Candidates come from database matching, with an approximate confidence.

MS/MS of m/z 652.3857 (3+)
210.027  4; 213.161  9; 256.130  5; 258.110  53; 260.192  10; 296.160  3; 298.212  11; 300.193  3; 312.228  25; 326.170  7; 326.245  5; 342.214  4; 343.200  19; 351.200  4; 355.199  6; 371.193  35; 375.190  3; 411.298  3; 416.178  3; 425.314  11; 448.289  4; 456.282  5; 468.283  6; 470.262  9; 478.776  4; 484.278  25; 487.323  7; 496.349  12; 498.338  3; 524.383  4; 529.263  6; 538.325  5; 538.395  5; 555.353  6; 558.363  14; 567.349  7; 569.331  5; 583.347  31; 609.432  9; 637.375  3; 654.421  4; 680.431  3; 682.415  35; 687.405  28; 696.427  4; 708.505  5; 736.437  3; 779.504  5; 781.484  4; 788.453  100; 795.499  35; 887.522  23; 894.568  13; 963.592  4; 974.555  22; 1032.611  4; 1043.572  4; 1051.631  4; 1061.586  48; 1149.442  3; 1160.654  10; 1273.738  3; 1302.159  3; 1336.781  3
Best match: GEALLVVLVSSVTEANIIK
Probability correct: 99%
Mods: none
Explained intensity: 80%
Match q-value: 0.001
Assigned peaks: int. LV = 213.161; b3 = 258.110; int. ALL = 298.212; int. LVS = 300.193; int. LVV = 312.228; int. LLV = 326.245; a4 = 343.200; b4 = 371.193; int. SSVT = 375.190; int. VVLV = 411.298; int. TEAN = 416.178; int. LLVV = 425.314; a5 = 456.282; y9-H2O++ = 478.776; b5 = 484.278; y4 = 487.323; a6 = 555.353; y5 = 558.363; b6 = 583.347; y12++ = 637.375; a7 = 654.421; b7 = 682.415; y6 = 687.405; y14++ = 736.437; y7 = 788.453; b8 = 795.499; y8 = 887.522; b9 = 894.568; b10-H2O = 963.592; y9 = 974.555; y10-H2O = 1043.572; y10 = 1061.586; y11 = 1160.654; y12 = 1273.738

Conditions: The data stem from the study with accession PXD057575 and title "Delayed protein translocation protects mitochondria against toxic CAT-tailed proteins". Biological source: Saccharomyces cerevisiae. The study screens yeast for factors in mitochondrial ribosome-associated quality control and asks how Pth2, an outer mitochondrial membrane peptidyl-tRNA hydrolase, affects aggregation of CAT-tailed mitochondrial proteins. Experimental condition: material: cells; treatment: GFP-Trap pull-down of NS-mtGFP; medium: SLac-Ura with 0.5% galactose; time: 20 h growth; extract: on-bead tryptic digest. Digestion protease: trypsin. The experiment used impact II as its mass spectrometer. Processing: isotope clusters collapsed and converted to charge 1; other peaks left as measured.